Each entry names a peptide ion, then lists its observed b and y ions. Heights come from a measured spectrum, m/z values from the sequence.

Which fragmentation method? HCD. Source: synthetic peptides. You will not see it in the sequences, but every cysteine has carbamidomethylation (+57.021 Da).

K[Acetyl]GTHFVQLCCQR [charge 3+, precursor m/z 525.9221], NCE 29
  175.119: 70 = y1
  228.134: 60 = b2
  232.108: 20 = y3++
  233.624: 30 = b4++
  303.178: 70 = y2
  307.158: 240 = b5++
  312.123: 130 = y4++
  356.692: 150 = b6++
  368.665: 60 = y5++
  420.722: 350 = b7++
  432.694: 20 = y6++
  463.208: 410 = y3
  466.241: 320 = b4
  477.264: 50 = b8++
  613.309: 340 = b5
  623.239: 999 = y4
  674.816: 20 = y10++
  703.327: 90 = y11++
  712.378: 420 = b6
  736.323: 719 = y5
  840.436: 340 = b7
  864.381: 350 = y6
  953.520: 90 = b8
  963.450: 60 = y7
  1110.518: 20 = y8

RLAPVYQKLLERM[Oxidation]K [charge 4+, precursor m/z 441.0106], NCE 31
  219.645: 50 = b4++
  270.192: 60 = b2
  341.230: 999 = b3
  346.692: 10 = y5++
  403.234: 40 = y6++
  408.897: 50 = y9+++
  438.282: 30 = b4
  441.920: 30 = y10+++
  450.249: 30 = y3
  467.281: 110 = y7++
  474.271: 30 = y11+++
  531.310: 80 = y8++
  535.329: 10 = b9++
  537.351: 300 = b5
  579.292: 40 = y4
  612.842: 320 = y9++
  662.376: 60 = y10++
  692.376: 60 = y5
  700.414: 40 = b6
  710.903: 20 = y11++
  805.460: 70 = y6
  828.473: 10 = b7
  933.555: 40 = y7

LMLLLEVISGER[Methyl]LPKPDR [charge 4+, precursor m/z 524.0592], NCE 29
  175.119: 100 = y1
  245.132: 450 = b2
  342.201: 20 = y8+++
  358.216: 180 = b3
  427.914: 30 = y11+++
  448.277: 30 = y7++
  471.300: 30 = b4
  503.951: 80 = y13+++
  541.309: 80 = y9++
  541.646: 290 = y14+++
  579.340: 270 = y15+++
  584.825: 340 = y10++
  617.035: 500 = y16+++
  641.367: 420 = y11++
  660.715: 150 = y17+++
  690.902: 549 = y12++
  755.423: 739 = y13++
  811.965: 999 = y14++
  868.507: 230 = y15++
  925.579: 20 = b8

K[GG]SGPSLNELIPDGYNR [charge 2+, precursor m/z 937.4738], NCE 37
  175.119: 120 = y1
  289.162: 40 = y2
  330.177: 50 = b2
  387.199: 40 = b3
  452.225: 40 = y3
  484.251: 20 = b4
  509.247: 999 = y4
  571.283: 20 = b5
  624.274: 50 = y5
  684.367: 30 = b6
  721.326: 959 = y6
  798.410: 20 = b7
  834.410: 220 = y7
  947.495: 160 = y8
  1040.537: 30 = b9
  1076.537: 120 = y9
  1190.580: 230 = y10
  1303.664: 80 = y11
  1390.696: 50 = y12
  1487.749: 70 = y13
  1544.770: 80 = y14
  1631.802: 60 = y15

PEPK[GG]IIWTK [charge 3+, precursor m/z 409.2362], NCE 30
  147.113: 500 = y1
  227.103: 759 = b2
  248.160: 799 = y2
  274.166: 80 = y4++
  283.650: 130 = b4++
  340.192: 240 = b5++
  434.240: 999 = y3
  500.303: 220 = y7++
  547.324: 699 = y4
  566.293: 270 = b4
  660.408: 170 = y5
  679.377: 250 = b5
  792.461: 30 = b6

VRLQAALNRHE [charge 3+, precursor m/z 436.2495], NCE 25
  148.060: 400 = y1
  249.163: 200 = b4++
  284.682: 400 = b5++
  320.200: 200 = b6++
  334.677: 400 = y5++
  370.196: 200 = y6++
  497.319: 400 = b4
  511.815: 400 = b9++
  555.263: 999 = y4
  568.357: 799 = b5
  580.344: 599 = b10++
  639.394: 599 = b6
  668.347: 799 = y5

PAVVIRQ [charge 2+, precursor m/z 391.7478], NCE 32
  147.076: 40 = y1
  169.097: 629 = b2
  268.166: 130 = b3
  303.178: 60 = y2
  367.234: 20 = b4
  416.262: 180 = y3
  515.330: 509 = y4
  614.398: 799 = y5
  685.436: 999 = y6

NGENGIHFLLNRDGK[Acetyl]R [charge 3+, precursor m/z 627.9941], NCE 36
  172.072: 180 = b2
  175.119: 170 = y1
  301.114: 110 = b3
  402.246: 250 = y3
  450.754: 110 = y7++
  507.296: 160 = y8++
  580.830: 579 = y9++
  649.360: 999 = y10++
  705.902: 150 = y11++
  734.413: 380 = y12++
  791.434: 490 = y13++
  855.955: 160 = y14++
  884.466: 170 = y15++